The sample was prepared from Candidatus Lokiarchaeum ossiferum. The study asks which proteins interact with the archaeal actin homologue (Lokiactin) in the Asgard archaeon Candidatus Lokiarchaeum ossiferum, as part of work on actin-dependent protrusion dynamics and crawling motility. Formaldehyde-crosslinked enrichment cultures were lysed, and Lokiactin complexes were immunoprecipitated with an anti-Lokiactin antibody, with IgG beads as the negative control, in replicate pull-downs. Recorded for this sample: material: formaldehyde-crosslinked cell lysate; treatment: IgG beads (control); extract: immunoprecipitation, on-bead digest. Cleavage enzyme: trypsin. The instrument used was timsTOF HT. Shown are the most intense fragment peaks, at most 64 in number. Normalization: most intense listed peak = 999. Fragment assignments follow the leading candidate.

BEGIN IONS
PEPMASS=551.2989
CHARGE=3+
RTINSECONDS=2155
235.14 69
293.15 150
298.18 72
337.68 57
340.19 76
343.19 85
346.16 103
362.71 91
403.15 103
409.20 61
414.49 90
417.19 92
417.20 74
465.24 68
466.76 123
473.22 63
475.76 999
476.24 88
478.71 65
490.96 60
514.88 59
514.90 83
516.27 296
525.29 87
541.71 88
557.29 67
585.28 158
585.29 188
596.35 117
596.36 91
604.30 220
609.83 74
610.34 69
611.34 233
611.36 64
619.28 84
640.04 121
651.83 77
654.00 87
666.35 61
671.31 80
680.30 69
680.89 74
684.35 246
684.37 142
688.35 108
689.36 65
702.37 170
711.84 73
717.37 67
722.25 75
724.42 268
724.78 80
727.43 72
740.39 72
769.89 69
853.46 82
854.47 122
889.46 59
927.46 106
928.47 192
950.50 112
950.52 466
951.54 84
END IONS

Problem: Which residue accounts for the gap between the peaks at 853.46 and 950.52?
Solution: Gap 97.06: proline (P), residue mass 97.05.

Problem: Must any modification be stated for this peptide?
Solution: Nope.

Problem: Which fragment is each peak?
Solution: 611.34 y5 | 724.42 y6 | 362.71 y6^2 | 853.46 y7 | 950.52 y8 | 475.76 y8^2 | 525.29 y9^2 | 346.16 b3 | 417.20 b4 | 516.27 b5 | 702.37 b7 | 928.47 b9 | 466.76 y8-18^2 | 609.83 y11-17^2 | 585.29 b6-18 | 293.15 b6-18^2 | 684.35 b7-18 | 340.19 internal PEI

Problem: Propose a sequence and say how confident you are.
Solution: AHHAVSVPEITYISK (secure)

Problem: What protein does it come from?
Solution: 50S ribosomal protein L3 (NEF87_002719, A0ABY6HSF2), residues 330 to 344.